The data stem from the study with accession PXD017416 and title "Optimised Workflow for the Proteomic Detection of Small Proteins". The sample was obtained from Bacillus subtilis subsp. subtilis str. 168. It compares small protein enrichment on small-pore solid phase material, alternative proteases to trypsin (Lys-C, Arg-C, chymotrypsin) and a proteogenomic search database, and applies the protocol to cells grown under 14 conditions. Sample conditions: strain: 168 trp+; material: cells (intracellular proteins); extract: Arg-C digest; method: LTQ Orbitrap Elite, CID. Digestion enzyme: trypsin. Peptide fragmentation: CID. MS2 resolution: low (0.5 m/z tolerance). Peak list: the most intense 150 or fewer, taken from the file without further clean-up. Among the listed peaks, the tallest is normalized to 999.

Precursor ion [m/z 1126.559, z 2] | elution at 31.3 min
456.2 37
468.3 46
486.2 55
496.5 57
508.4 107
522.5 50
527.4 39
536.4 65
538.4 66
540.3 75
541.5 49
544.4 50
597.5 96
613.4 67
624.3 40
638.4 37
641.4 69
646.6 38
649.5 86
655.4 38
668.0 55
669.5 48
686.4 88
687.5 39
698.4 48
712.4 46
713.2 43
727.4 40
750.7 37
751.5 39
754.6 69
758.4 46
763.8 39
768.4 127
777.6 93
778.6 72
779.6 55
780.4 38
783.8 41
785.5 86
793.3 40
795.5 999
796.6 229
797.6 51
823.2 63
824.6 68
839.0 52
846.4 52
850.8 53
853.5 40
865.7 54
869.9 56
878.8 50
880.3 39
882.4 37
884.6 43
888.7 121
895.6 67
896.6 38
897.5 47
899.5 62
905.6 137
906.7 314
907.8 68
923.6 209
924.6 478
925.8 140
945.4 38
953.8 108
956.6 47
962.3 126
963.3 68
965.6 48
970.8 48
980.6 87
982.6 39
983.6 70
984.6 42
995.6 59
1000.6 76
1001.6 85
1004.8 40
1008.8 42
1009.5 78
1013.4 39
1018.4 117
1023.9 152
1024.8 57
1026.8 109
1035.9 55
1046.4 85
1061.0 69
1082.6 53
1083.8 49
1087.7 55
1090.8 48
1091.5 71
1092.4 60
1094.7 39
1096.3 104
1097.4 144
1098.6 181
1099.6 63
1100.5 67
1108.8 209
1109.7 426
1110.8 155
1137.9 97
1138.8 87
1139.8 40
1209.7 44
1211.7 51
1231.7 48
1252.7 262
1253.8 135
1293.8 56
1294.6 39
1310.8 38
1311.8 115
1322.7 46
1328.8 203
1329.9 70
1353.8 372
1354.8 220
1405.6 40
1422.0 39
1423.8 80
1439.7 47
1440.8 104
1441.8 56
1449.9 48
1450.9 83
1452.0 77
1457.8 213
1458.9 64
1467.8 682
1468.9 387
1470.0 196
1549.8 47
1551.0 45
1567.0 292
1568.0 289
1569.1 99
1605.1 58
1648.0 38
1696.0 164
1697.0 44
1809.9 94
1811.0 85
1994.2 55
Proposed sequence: AEELNEVNTDNVEPTTHVLK
Posterior probability: 99%
Elemental formula: C95H154N26O37
Monoisotopic mass: 2251.0968 Da
Matched intensity: 53%
Source protein: Glutamyl-tRNA(Gln) amidotransferase subunit C (gatC, O06492)
Protein positions: 39-58
Precursor neutral mass: 2251.103 Da
Specificity: one end was not made by the enzyme
Order taken from the database: A1-E2, P14-T15, H17-K20
Annotation: 496.5 y4; 597.5 y5; 795.5 y7; 924.6 y8; 1023.9 y9; 1137.9 y10; 1252.7 y11; 1353.8 y12; 1467.8 y13; 1567.0 y14; 1696.0 y15; 1809.9 y16; 905.6 y16^2; 962.3 y17^2; 1026.8 y18^2; 686.4 b6; 785.5 b7; 899.5 b8; 1000.6 b9; 1328.8 b12; 1457.8 b13; 777.6 y7-H2O; 1449.9 y13-H2O; 1450.9 y13-NH3; 540.3 b5-NH3; 768.4 b7-NH3; 882.4 b8-NH3; 982.6 b9-H2O; 983.6 b9-NH3; 1098.6 b10-NH3; 1211.7 b11-H2O; 1439.7 b13-H2O; 1440.8 b13-NH3; 687.5 b6 13C; 796.6 y7 13C; 925.8 y8 13C; 984.6 b9-NH3 13C; 1024.8 y9 13C; 1099.6 b10-NH3 13C; 1138.8 y10 13C; 1253.8 y11 13C; 1329.9 b12 13C; 1354.8 y12 13C; 1441.8 b13-NH3 13C; 1452.0 y13-NH3 13C; 1458.9 b13 13C; 1468.9 y13 13C; 1568.0 y14 13C; 1697.0 y15 13C; 1811.0 y16 13C